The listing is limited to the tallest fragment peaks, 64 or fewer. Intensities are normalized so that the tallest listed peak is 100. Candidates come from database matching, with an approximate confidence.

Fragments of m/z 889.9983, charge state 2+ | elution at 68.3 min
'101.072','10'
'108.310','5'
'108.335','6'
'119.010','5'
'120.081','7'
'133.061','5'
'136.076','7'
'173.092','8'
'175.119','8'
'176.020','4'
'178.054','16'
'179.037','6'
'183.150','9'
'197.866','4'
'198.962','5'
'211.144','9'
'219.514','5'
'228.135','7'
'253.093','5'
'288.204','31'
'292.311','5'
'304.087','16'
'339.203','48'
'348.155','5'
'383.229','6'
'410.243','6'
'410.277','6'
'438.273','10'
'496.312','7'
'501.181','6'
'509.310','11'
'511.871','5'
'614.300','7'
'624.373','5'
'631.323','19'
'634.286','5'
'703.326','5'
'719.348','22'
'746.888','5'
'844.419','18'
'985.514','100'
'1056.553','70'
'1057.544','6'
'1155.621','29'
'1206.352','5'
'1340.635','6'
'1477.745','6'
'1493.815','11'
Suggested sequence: TALPLQVAPSAVPMDLR
Confidence: firm
Modifications: none; Calculated mass: 1777.9760 Da; Precursor error: +3.4 ppm; Matched intensity: 66%; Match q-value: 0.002; From protein: Histone deacetylase 4 (HDAC4, P56524); Species: Homo sapiens; Neutral mass: 1777.982 Da; Peptide ends: one end was not made by the enzyme
Fragment matches:
'101.072','10' immonium Q
'108.310','5' n/a
'108.335','6' n/a
'119.010','5' n/a
'120.081','7' n/a
'133.061','5' n/a
'136.076','7' n/a
'173.092','8' b2
'175.119','8' y1
'176.020','4' n/a
'178.054','16' n/a
'179.037','6' n/a
'183.150','9' LP-CO internal
'197.866','4' n/a
'198.962','5' n/a
'211.144','9' LP internal
'219.514','5' n/a
'228.135','7' QV internal
'253.093','5' n/a
'288.204','31' y2
'292.311','5' n/a
'304.087','16' n/a
'339.203','48' PLQ internal
'348.155','5' n/a
'383.229','6' b4
'410.243','6' n/a
'410.277','6' n/a
'438.273','10' PLQV internal
'496.312','7' b5
'501.181','6' n/a
'509.310','11' PLQVA internal
'511.871','5' n/a
'614.300','7' y5-NH3
'624.373','5' b6
'631.323','19' y5
'634.286','5' n/a
'703.326','5' n/a
'719.348','22' n/a
'746.888','5' n/a
'844.419','18' n/a
'985.514','100' y9
'1056.553','70' y10
'1057.544','6' n/a
'1155.621','29' y11
'1206.352','5' n/a
'1340.635','6' n/a
'1477.745','6' n/a
'1493.815','11' y14

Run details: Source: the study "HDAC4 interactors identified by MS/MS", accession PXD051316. The biological material was derived from Homo sapiens. Experimental condition: strain: SK-LMS-1; material: cell lysate; genotype: HDAC4-GFP expression; treatment: HDAC4-GFP pull-down (GFP-Trap beads); extract: immunoprecipitate, in-gel trypsin digest; method: nano LC-MS/MS, Top20 data-dependent acquisition. Digestion enzyme: trypsin. These are HCD spectra.